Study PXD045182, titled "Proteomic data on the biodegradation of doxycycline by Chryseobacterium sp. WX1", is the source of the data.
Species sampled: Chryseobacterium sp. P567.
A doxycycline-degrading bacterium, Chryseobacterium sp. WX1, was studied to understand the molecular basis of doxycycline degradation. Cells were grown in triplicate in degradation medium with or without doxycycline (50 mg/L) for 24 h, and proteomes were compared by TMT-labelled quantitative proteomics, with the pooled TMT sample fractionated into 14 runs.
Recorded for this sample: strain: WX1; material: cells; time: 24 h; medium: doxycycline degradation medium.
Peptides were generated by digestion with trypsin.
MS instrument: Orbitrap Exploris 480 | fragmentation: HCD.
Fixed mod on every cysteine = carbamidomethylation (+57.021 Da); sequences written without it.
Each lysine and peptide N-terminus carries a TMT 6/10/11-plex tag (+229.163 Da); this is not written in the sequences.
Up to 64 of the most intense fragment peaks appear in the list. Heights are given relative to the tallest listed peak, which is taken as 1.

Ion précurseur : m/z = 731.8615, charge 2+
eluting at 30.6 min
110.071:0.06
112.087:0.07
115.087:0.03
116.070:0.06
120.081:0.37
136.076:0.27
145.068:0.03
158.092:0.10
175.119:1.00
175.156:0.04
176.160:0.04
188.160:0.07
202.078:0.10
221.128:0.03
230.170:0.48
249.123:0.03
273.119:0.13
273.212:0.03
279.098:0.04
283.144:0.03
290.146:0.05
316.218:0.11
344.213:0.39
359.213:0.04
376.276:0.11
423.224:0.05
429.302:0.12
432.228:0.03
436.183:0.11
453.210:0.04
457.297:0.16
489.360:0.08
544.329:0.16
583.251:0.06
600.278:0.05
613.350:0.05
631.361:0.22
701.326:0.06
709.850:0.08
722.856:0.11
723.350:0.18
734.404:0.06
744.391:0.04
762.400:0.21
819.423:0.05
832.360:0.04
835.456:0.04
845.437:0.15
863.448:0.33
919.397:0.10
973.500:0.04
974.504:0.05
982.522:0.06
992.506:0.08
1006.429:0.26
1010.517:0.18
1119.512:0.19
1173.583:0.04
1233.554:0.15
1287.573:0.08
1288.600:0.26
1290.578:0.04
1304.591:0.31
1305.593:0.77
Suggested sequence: NLSSMTFYDR 99%
Mods: only the fixed ones; Theoretical neutral mass: 1461.7125 Da; Precursor error: -2.8 ppm; Bond coverage: 9 of 9; Order taken from the database: none
Fragment ions: Imm-R-NH3 = 112.09 | Imm-F = 120.08 | Imm-Y = 136.08 | y1-NH3 = 158.09 | y1 = 175.12 | int TF-CO = 221.13 | whole tag = 230.17 | int TF = 249.12 | y2-NH3 = 273.12 | int YD = 279.10 | y2 = 290.15 | a1 = 316.22 | b1 = 344.21 | a2 = 429.30 | y3-NH3 = 436.18 | y3 = 453.21 | b2 = 457.30 | b3 = 544.33 | y4-NH3 = 583.25 | y4 = 600.28 | b4-H2O = 613.35 | b4 = 631.36 | y5 = 701.33 | precursor-H2O²⁺ = 722.86 | precursor-NH3²⁺ = 723.35 | a5 = 734.40 | b5-H2O = 744.39 | b5 = 762.40 | y6 = 832.36 | a6 = 835.46 | b6-H2O = 845.44 | b6 = 863.45 | y7 = 919.40 | a7 = 982.52 | b7-H2O = 992.51 | y8 = 1006.43 | b7 = 1010.52 | y9 = 1119.51 | b8 = 1173.58 | b9 = 1288.60